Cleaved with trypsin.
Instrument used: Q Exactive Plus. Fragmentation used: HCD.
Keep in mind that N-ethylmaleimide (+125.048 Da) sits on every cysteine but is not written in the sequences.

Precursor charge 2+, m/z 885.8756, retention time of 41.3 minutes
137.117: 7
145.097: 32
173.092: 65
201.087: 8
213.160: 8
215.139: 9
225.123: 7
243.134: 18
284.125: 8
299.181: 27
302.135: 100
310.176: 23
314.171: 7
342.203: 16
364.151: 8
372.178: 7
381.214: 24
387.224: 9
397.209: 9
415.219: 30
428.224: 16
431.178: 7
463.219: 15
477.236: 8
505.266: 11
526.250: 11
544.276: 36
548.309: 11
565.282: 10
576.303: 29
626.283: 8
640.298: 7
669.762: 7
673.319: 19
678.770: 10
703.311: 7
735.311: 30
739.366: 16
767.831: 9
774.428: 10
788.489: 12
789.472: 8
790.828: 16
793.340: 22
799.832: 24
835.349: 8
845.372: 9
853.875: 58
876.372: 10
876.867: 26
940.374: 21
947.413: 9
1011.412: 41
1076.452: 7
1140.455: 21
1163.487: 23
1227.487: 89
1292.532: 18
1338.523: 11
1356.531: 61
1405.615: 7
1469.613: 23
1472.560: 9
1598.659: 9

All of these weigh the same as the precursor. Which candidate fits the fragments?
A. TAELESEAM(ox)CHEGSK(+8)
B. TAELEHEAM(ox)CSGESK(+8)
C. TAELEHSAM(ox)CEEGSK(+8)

The answer is TAELESEAM(ox)CHEGSK(+8), option A. Number of matched b and y ions: 19 for A, 12 for B and 14 for C.

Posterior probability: 99%
Peaks accounted for: 137.117 y1-H2O, 145.097 a2, 173.092 b2, 201.087 internal-AE, 215.139 internal-EL-CO, 225.123 internal-EL-H2O, 243.134 internal-EL, 284.125 b3-H2O, 299.181 y3, 302.135 b3, 314.171 internal-AEL, 372.178 internal-ELE, 387.224 a4, 397.209 b4-H2O, 415.219 b4, 428.224 y4, 526.250 b5-H2O, 565.282 y5, 669.762 y11-H2O²⁺, 678.770 y11²⁺, 703.311 y12-CH4SO²⁺, 735.311 y12²⁺, 767.831 y13-CH4SO²⁺, 790.828 y13-H2O²⁺, 793.340 y6, 799.832 y13²⁺, 835.349 y14²⁺, 853.875 p-CH4SO²⁺, 876.372 y7-CH4SO, 876.867 p-H2O²⁺, 940.374 y7, 947.413 y8-CH4SO, 1011.412 y8, 1076.452 y9-CH4SO, 1140.455 y9, 1163.487 y10-CH4SO, 1227.487 y10, 1292.532 y11-CH4SO, 1338.523 y11-H2O, 1356.531 y11, 1405.615 y12-CH4SO, 1469.613 y12, 1472.560 b12, 1598.659 y13